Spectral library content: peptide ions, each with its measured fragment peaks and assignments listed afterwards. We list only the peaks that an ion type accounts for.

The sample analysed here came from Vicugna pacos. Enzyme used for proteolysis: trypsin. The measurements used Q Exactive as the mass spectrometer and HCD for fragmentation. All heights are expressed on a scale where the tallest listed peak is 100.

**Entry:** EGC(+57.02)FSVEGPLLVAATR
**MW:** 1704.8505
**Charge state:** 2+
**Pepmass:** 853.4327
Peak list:
120.081 [42] "F immonium", 127.086 [11] "internal GP-CO", 133.043 [51] "C(cam) immonium", 155.081 [5] "internal GP", 158.092 [6] "y1-NH3+", 169.060 [25] "b2-H2O+", 175.119 [37] "y1+", 183.149 [7] "internal PL-CO", 187.071 [5] "b2+", 211.143 [8] "internal PL",
217.098 [6] "internal FS-H2O", 218.059 [11] "internal GC(+57.02)", 235.106 [9] "internal FS", 242.149 [4] "internal VAA", 259.139 [6] "y2-NH3+", 268.165 [10] "internal GPL", 276.166 [8] "y2+", 319.105 [6] "a3+", 324.227 [8] "internal PLL", 329.090 [90] "b3-H2O+",
347.101 [34] "b3+", 347.202 [11] "y3+", 377.126 [11] "internal C(+57.02)FS-H2O", 381.249 [7] "internal GPLL", 395.138 [6] "internal C(+57.02)FS", 418.241 [27] "y4+", 517.307 [18] "y5+", 563.189 [5] "b5-H2O+", 630.391 [11] "y6+", 840.528 [36] "y8+",
880.530 [5] "y9-NH3+", 897.549 [100] "y9+", 1008.581 [12] "y10-H2O+", 1026.592 [85] "y10+", 1125.661 [34] "y11+", 1212.693 [46] "y12+", 1359.761 [14] "y13+"
Probability correct: 99%